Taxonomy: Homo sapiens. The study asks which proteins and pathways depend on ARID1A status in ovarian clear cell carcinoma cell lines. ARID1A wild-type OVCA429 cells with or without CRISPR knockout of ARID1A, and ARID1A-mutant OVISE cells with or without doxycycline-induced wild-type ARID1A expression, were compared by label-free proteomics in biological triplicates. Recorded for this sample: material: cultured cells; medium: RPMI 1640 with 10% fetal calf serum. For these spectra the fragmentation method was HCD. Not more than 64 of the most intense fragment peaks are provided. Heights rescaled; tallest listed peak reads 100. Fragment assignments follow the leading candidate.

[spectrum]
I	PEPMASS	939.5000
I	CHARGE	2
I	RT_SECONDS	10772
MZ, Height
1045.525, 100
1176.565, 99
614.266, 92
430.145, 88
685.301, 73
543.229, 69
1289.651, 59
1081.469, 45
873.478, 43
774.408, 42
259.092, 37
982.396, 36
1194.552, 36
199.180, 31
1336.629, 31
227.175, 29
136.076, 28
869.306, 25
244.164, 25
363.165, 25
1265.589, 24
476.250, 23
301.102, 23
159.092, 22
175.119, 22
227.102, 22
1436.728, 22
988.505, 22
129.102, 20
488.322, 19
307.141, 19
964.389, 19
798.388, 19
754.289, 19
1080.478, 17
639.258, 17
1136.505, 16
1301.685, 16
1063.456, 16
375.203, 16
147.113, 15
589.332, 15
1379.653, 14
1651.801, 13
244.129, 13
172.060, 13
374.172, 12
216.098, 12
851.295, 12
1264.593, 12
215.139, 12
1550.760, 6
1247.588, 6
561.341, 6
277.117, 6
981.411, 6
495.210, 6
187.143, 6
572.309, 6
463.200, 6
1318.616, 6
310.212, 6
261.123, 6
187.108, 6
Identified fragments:
mz,ion
175.119,y1
199.180,a2
227.175,b2
310.212,b3-H2O
363.165,internal TNF
375.203,internal NFL
476.250,internal LTNF
488.322,y4
561.341,a5
572.309,b5-NH3
589.332,b5
774.408,y7
873.478,y8
988.505,y9
1045.525,y10
1176.565,y11
1289.651,y12
1436.728,y13
1550.760,y14
1651.801,y15
Best hit: ILTNFLMGDVGNDSLLR [0.90]
Molecular formula: C82H136N22O26S | Mass error: +7.3 ppm | Matched intensity: 37% | Cleavages seen: 11 of 16 | Organism: Homo sapiens | Neutral mass: 1876.985 Da | Order not shown by the fragments: G11-D13, S14-L16